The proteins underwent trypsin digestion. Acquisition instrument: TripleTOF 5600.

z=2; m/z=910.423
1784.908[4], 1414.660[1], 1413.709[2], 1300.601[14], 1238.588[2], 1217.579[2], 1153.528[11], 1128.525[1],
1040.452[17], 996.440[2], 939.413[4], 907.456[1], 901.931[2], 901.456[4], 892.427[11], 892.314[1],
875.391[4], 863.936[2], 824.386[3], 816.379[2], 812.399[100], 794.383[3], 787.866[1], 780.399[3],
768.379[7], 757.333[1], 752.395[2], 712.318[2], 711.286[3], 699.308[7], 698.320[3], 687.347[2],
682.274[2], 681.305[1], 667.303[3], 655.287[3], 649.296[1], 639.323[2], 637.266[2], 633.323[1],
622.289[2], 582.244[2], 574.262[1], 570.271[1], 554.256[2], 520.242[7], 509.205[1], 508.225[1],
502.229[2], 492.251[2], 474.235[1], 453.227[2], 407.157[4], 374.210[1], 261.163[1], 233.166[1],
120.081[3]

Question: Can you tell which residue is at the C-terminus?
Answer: Arginine, i.e. R.

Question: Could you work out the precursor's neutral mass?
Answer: Taking the proton mass 1.00728 off the m/z and then multiplying by 2 gives 1818.831 Da.

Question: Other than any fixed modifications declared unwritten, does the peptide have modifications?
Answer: No modifications to list.

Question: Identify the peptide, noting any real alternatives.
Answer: FGSDLFITDIEEYDR
Confidence: 99%
Other possibilities: none

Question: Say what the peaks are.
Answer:
582.244 y4
711.286 y5
824.386 y6
939.413 y7
1040.452 y8
1153.528 y9
1300.601 y10
1413.709 y11
407.157 b4
520.242 b5
667.303 b6
780.399 b7
1238.588 b11
502.229 b5-18
649.296 b6-18
752.395 a7
120.081 F immonium

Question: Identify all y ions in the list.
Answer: y4, y5, y6, y7, y8, y9, y10 and y11.

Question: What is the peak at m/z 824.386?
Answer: The ion at m/z 824.386 is y6, corresponding to the last 6 residues (IEEYDR), charge 1+.